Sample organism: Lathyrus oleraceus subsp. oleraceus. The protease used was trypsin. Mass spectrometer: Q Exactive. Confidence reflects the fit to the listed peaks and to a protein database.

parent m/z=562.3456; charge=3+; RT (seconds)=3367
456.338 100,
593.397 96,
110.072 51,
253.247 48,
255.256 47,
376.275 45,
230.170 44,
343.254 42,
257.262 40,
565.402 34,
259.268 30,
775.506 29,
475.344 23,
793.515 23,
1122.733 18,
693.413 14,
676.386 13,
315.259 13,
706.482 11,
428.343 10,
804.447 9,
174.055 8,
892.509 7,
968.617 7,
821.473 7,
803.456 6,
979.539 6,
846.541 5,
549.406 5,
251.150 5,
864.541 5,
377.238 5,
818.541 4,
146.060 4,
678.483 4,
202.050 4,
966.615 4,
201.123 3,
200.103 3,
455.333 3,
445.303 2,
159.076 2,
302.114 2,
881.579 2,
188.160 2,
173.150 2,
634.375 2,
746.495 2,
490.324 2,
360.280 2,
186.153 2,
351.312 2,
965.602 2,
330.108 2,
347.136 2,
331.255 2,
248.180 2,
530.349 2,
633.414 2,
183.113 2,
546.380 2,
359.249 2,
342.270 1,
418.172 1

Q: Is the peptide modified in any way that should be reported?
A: Modified: yes (a TMT 6/10/11-plex tag on the N-terminus, dioxidation on W8 and a TMT 6/10/11-plex tag on K10).

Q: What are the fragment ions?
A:
110.07 imm. H
159.08 internal-SA
183.11 internal-LS-18
200.10 internal-AQ
201.12 internal-LS
230.17 cleaved tag
251.15 internal-LH
315.26 a1
343.25 b1
347.14 internal-QW(+31.99)
359.25 y1-17
376.28 y1
418.17 internal-AQW(+31.99)
428.34 a2
456.34 b2
475.34 y2
565.40 a3
593.40 b3
676.39 y3-17
678.48 a4
693.41 y3
706.48 b4
775.51 b5-18
793.52 b5
803.46 y4-18
804.45 y4-17
821.47 y4
846.54 b6-18
892.51 y5
979.54 y6

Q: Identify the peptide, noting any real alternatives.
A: (+229.16)-LLHLSAQW(+31.99)VK(+229.16) (90%)